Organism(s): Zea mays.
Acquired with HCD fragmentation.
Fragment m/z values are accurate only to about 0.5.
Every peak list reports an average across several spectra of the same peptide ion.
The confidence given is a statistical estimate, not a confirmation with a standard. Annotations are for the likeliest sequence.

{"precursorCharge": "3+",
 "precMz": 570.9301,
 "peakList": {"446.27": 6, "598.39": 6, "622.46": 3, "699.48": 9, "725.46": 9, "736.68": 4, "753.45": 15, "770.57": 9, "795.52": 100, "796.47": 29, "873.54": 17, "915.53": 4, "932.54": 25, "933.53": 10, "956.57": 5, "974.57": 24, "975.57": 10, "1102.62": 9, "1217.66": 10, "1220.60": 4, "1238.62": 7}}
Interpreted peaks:
| m/z | ion |
|---|---|
| 795.52 | y7 |
| 932.54 | y8 +H |
| 1102.62 | y10 +GL |
| 1217.66 | y11 +D |
| 622.46 | b11 2+ |
| 915.53 | y8-NH3 |
| 796.47 | y7 iso1 |
| 933.53 | y8 iso1 |
What it could be: {"YGSWDGLHPTESAYK": "90%"}
Mods: none | Molecular formula: C78H107N19O25 | Theoretical neutral mass: 1709.7686 Da | Backbone bonds with an ion: 5 of 14